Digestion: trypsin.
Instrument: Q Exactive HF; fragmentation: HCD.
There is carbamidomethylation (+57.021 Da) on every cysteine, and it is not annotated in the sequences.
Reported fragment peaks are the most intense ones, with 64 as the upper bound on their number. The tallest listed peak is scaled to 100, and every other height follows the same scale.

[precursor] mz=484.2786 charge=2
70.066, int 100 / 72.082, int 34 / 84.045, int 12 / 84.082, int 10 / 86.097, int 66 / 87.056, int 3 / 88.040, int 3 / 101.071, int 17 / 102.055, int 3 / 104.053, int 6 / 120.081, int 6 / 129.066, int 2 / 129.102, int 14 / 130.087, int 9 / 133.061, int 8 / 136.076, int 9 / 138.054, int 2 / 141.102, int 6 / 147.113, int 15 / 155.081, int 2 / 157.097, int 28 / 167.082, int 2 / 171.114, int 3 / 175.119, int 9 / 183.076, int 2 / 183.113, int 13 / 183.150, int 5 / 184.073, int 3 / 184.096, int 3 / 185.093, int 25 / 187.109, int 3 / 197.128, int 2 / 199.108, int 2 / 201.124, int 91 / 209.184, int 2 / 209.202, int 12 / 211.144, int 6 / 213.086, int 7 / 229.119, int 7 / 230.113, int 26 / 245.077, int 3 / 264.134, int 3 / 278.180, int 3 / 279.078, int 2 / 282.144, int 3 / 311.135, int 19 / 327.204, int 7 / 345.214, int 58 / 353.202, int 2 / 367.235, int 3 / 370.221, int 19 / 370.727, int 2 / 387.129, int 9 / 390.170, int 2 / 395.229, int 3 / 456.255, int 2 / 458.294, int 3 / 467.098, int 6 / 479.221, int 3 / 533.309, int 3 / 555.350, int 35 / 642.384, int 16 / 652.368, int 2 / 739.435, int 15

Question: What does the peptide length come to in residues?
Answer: Its length is 9 residues.

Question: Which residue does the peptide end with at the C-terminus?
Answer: Lysine, i.e. K.

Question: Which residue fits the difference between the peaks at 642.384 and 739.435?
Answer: A residue mass of 97.053, that of proline (P), matches the observed gap of 97.051.

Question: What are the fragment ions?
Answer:
- 70.07: P immonium
- 84.08: K-NH3 immonium
- 86.10: L/I immonium
- 88.04: a1
- 129.10: y1-H2O
- 130.09: y1-NH3
- 147.11: y1
- 157.10: PS-CO internal
- 167.08: PS-H2O internal
- 171.11: PT-CO internal
- 183.15: LP-CO internal
- 185.09: PS internal
- 199.11: PT internal
- 201.12: a2
- 211.14: LP internal
- 229.12: b2
- 264.13: PSP-H2O internal
- 278.18: y5++
- 282.14: PSP internal
- 327.20: y3-H2O
- 345.21: y3
- 370.22: y7++
- 395.23: LPSP internal
- 458.29: y4
- 555.35: y5
- 642.38: y6
- 739.44: y7

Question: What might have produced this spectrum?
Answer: DLPSPLPTK
Assignment confidence: 99%
Could also be: -

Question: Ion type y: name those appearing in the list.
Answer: y1, y3, y4, y5, y6 and y7.

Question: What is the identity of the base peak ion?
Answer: For m/z 70.066, the assignment is P immonium: the immonium ion of proline.